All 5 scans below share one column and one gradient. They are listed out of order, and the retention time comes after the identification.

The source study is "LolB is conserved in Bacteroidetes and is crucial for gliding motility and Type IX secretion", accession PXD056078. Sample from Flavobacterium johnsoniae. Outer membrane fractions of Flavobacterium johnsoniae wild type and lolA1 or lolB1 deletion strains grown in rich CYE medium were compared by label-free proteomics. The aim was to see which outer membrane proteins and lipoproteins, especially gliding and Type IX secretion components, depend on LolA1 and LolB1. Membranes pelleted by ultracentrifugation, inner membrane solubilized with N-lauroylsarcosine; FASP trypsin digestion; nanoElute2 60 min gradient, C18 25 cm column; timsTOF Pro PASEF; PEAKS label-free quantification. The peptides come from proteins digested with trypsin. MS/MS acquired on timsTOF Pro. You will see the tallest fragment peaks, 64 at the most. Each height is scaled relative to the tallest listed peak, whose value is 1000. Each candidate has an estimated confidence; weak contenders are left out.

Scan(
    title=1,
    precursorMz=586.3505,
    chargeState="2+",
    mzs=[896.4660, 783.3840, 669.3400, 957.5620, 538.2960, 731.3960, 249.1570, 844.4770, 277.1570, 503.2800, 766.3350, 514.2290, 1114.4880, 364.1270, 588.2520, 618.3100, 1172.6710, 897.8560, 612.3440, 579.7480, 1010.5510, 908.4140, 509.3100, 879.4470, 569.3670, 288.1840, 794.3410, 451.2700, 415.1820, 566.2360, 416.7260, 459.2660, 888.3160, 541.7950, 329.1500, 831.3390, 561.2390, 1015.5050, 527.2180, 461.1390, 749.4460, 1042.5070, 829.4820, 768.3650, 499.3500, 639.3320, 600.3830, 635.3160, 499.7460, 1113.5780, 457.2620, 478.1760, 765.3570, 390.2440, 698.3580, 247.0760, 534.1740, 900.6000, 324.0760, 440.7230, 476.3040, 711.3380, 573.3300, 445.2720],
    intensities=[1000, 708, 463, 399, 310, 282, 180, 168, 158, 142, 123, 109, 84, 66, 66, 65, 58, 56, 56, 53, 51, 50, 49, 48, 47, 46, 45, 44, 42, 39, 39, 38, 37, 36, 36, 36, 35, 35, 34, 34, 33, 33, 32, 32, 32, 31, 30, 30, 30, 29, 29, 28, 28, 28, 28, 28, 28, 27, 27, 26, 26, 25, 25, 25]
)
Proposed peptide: TILLLDQDLK 99%
Fragment annotation:
957.5620  y8
731.3960  y6
844.4770  y7
503.2800  y4
618.3100  y5
Further peaks fit a co-eluting peptide: YLLNMSYLR [z=2] - b2 277.1570, y3 451.2700, y4 538.2960, y5 669.3400, y6 783.3840, y7 896.4660
Retention time: 43.3 min

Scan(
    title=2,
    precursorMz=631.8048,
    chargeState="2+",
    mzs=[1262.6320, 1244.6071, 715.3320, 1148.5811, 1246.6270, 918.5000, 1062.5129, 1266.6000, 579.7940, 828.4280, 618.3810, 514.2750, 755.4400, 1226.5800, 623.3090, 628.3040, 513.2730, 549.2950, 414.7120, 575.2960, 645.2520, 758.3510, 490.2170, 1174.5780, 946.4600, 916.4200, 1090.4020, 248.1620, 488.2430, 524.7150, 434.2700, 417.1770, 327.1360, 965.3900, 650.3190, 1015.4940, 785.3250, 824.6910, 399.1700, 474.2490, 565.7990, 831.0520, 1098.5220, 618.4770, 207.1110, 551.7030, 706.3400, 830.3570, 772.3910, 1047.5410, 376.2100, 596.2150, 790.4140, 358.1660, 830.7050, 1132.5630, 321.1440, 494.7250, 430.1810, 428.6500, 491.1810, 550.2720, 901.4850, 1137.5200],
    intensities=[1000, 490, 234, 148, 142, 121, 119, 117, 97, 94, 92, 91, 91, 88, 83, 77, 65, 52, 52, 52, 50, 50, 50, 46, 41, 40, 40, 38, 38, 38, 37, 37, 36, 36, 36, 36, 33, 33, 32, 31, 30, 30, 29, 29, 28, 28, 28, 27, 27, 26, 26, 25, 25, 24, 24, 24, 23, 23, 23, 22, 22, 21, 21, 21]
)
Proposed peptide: EASFLSDHQTK 99%
Fragment annotation:
715.3320  y6
1062.5129  y9
828.4280  y7
628.3040  y5
513.2730  y4
414.7120  y7^2
248.1620  y2
488.2430  y8^2
417.1770  b4-H2O
376.2100  y3
358.1660  y6^2
Retention time: 18.2 min

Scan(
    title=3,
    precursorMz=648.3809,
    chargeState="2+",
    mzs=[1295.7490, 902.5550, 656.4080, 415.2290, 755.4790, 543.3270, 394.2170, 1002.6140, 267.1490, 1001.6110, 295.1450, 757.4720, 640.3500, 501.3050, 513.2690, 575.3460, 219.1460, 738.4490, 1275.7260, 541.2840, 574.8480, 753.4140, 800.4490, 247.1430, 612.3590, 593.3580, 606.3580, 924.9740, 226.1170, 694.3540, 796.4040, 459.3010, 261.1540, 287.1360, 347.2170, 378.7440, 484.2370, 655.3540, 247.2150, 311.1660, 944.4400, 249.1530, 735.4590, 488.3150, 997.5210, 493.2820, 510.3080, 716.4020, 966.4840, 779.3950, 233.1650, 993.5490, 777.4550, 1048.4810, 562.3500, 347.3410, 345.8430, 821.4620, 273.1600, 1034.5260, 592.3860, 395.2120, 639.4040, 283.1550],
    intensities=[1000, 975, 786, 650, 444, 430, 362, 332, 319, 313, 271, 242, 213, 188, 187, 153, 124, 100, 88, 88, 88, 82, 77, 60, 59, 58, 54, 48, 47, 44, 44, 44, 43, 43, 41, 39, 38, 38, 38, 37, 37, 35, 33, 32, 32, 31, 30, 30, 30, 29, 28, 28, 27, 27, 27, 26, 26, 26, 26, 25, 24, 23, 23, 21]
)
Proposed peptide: FFVFVLKPGNK 99%
Fragment annotation:
1295.7490  prec
902.5550  y8
656.4080  y6
415.2290  y4
755.4790  y7
543.3270  y5
394.2170  b3
1002.6140  y9 13C
267.1490  a2
1001.6110  y9
295.1450  b2
640.3500  b5
501.3050  y9^2
738.4490  y7-NH3
541.2840  b4
574.8480  y10^2
247.1430  int(FV)
612.3590  a5
459.3010  int(VFVL)
261.1540  y2
493.2820  int(FVFV)
Retention time: 42.9 min

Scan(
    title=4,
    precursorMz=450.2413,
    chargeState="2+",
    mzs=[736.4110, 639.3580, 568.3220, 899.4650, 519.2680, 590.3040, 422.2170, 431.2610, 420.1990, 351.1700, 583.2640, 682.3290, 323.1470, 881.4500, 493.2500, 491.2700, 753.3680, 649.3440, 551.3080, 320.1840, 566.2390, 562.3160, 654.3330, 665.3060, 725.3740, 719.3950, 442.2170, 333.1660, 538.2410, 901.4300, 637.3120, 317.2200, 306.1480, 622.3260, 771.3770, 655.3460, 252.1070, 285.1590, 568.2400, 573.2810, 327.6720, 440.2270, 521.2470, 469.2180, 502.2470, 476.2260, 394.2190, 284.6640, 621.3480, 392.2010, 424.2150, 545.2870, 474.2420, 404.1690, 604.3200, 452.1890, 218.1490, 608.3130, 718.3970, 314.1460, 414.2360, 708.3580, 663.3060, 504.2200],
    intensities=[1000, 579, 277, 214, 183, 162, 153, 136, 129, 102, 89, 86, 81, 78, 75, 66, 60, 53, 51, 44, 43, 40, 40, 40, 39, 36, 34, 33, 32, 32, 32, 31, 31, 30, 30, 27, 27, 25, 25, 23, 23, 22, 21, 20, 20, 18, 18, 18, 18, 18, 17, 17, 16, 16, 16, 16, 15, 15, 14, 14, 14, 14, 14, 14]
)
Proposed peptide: YPAHNVAK 99%
Fragment annotation:
736.4110  y7
639.3580  y6
568.3220  y5
519.2680  int(PAHNV)
590.3040  int(PAHNVA)
422.2170  int(AHNV)
431.2610  y4
420.1990  int(PAHN)
583.2640  b5
682.3290  b6
323.1470  int(AHN)
753.3680  b7
320.1840  y6^2
566.2390  b5-NH3
654.3330  a6
665.3060  b6-NH3
725.3740  a7
317.2200  y3
622.3260  y6-NH3
252.1070  int(HN)
469.2180  b4
284.6640  y5^2
218.1490  y2
314.1460  b3-H2O
414.2360  y4-NH3
Retention time: 8.2 min

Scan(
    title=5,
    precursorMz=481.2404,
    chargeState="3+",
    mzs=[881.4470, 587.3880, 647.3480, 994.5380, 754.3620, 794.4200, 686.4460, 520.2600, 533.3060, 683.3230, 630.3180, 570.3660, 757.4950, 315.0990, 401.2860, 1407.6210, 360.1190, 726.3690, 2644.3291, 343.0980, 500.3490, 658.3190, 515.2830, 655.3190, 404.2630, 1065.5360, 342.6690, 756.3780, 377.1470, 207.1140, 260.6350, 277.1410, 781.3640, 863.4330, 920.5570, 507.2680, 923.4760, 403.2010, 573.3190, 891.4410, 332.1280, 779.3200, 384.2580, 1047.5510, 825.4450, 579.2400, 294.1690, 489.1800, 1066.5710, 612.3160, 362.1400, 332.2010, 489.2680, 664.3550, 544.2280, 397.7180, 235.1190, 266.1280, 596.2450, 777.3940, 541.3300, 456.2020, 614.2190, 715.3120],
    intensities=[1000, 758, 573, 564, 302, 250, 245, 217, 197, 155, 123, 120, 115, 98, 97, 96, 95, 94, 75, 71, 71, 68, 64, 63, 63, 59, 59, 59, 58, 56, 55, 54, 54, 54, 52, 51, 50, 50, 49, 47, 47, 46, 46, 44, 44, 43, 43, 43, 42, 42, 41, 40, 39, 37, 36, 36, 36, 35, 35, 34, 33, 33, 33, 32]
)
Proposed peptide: NDFALSFNETKR 99%
Fragment annotation:
881.4470  y7
647.3480  y5
994.5380  y8
794.4200  y6
533.3060  y4
630.3180  y5-NH3
360.1190  b3-NH3
404.2630  y3
377.1470  b3
863.4330  y7-H2O
1047.5510  y9-H2O
332.2010  int(FAL)
397.7180  y6^2
777.3940  y6-NH3
Further peaks fit a co-eluting peptide: RHPEYAVSVLLR [z=3] - b2 294.1690, y3 401.2860, y5 587.3880, b6 754.3620, y7 757.4950, y8 920.5570
Retention time: 31.0 min